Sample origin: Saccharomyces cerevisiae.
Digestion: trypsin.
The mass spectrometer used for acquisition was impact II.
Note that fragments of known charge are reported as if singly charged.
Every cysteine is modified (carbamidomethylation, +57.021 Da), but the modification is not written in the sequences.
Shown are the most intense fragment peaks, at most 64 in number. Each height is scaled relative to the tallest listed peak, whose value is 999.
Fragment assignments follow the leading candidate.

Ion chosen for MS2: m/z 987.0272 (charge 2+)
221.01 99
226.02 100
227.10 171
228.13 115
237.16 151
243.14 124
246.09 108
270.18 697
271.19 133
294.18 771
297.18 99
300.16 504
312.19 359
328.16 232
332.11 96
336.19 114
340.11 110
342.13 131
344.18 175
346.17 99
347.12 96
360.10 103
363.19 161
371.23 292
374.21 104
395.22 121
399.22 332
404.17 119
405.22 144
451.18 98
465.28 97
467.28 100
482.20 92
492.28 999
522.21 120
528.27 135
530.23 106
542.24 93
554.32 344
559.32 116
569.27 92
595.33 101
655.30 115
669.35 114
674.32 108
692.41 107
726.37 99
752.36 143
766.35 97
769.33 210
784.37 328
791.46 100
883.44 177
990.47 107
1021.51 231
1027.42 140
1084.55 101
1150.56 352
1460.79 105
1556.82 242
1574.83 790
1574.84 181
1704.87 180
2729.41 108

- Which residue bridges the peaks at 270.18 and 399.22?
  With a residue mass of 129.04, glutamate (E) matches the gap of 129.04.

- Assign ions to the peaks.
  y2+ = 294.18 | y3+ = 395.22 | y4+ = 492.28 | y6+ = 692.41 | y7+ = 791.46 | y9+ = 1021.51 | y10+ = 1150.56 | y14+ = 1574.83 | b3+ = 270.18 | b4+ = 399.22 | y14-H2O+ = 1556.82 | a4+ = 371.23 | internal PLT = 312.19 | internal TLE = 344.18 | internal EDD = 360.10 | internal PLTLED = 669.35

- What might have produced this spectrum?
  - VGLEPLTLEDDVVTPTFK - 99%

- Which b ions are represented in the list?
  b3 and b4.

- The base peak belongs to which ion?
  At m/z 492.28: y4+, corresponding to the last 4 residues (PTFK), charge 1+.

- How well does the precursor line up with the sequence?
  Calculated m/z: 987.0275; error: -0.3 ppm.